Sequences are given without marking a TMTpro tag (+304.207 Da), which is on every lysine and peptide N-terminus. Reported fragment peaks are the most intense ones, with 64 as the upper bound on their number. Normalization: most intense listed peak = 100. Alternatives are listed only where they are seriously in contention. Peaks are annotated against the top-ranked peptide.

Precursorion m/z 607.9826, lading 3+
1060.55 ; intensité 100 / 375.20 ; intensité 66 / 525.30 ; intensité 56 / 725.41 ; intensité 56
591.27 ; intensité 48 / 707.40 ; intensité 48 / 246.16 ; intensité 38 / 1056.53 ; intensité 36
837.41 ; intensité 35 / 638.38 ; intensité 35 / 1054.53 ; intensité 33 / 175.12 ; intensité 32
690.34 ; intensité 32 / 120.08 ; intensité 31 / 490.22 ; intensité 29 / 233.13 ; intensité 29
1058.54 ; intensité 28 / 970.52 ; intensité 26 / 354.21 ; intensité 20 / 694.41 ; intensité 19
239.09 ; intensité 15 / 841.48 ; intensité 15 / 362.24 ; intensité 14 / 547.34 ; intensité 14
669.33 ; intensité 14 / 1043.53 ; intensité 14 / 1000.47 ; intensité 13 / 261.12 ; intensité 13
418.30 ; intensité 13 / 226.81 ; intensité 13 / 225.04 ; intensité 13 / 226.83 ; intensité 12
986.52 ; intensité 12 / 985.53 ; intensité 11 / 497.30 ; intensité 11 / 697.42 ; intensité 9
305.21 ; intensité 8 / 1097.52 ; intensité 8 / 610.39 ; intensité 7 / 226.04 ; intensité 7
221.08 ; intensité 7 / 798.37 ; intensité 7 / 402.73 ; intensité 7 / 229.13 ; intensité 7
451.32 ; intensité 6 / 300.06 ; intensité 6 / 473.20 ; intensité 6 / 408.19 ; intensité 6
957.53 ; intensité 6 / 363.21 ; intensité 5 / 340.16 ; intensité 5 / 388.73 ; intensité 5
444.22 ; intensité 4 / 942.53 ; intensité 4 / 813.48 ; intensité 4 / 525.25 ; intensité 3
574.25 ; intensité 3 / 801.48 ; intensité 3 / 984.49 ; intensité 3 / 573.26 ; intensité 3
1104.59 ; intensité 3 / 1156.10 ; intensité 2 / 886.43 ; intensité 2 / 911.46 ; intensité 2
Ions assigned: 175.12: y1 +R, 375.20: y3 +AE, 490.22: y4 +N(+0.98), 591.27: y5 +T, 690.34: y6 +V, 837.41: y7 +F, 1000.47: y8 +Y, 1097.52: y9 +P, 362.24: b1 +G, 525.30: b2 +Y, 638.38: b3 +L, 725.41: b4 +S, 985.53: b6 +PY, 473.20: y4-NH3, 573.26: y5-H2O, 574.25: y5-NH3, 707.40: b4-H2O, 497.30: a2, 610.39: a3, 697.42: a4, 957.53: a6, 911.46: precursor++, 233.13: internal PY-CO, 261.12: internal PY, 408.19: internal PYF, 120.08: imm. F, 305.21: intact tag
Interpretation: GYLSPYFVTN(+0.98)AER
Confidence: 0.95
Alternative assignments: GYLSPYFVTN(+0.98)EAR [0.05]
Modifications: deamidation on N10
Theoretical neutral mass: 1820.9270 Da
Backbone bonds with an ion: 11 of 12
From protein: Chaperonin GroEL (groEL, Q6MRI1)
Species: Bdellovibrio bacteriovorus
Neutral mass: 1820.926 Da

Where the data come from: Protease for the digest: trypsin. Analysis was carried out on Orbitrap Fusion Lumos.